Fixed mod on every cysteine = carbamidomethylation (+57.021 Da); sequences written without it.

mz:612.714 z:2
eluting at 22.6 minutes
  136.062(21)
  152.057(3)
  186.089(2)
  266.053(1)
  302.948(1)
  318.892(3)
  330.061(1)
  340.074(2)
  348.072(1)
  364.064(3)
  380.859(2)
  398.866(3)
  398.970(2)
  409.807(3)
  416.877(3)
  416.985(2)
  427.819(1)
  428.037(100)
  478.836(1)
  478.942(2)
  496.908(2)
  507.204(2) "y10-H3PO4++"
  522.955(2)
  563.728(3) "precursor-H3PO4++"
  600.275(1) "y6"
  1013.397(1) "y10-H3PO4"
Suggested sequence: [Acetyl]-ADS[Phospho]DNDSGGHK
Posterior probability: 50%
Also possible: [Acetyl]-ADSDNDS[Phospho]GGHK, probability 10%
Positional isomers that this scan does not fully resolve.
Precursor neutral mass: 1223.413 Da

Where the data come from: Organism of origin: Arabidopsis thaliana. The proteins had been digested by trypsin. Tandem mass spectra were obtained on TripleTOF 5600.